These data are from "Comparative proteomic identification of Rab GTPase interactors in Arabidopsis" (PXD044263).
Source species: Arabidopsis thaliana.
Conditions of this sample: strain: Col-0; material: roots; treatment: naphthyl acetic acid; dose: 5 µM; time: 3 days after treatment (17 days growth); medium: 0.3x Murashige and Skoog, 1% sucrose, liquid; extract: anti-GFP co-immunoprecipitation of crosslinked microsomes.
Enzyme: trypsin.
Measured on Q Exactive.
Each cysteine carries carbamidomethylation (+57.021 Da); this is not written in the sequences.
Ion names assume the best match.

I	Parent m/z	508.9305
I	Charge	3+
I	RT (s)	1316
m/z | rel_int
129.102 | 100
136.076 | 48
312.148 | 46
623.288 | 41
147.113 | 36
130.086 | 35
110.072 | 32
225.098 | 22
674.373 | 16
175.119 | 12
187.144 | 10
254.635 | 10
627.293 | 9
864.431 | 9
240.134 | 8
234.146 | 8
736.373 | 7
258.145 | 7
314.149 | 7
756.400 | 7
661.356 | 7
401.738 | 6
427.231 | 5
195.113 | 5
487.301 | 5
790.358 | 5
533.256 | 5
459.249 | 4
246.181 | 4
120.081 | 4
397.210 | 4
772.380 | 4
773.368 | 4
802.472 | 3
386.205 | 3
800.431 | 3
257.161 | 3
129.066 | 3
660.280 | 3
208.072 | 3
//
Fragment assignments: y1-H2O (129.10), b5^2 (312.15), b5 (623.29), y1 (147.11), y1-NH3 (130.09), immonium H (110.07), b4^2 (254.64), b7 (864.43), b6 (736.37), y2-NH3 (258.15), y5 (661.36), y4 (533.26), y6-NH3 (772.38), y3-H2O (386.21), y2-H2O (257.16)
Putative peptide: HRVDDIQKEEQK (confidence 0.99)
Modifications: none
Chemical formula: C63H105N21O23
Calculated mass: 1523.7692 Da
Intensity explained: 62%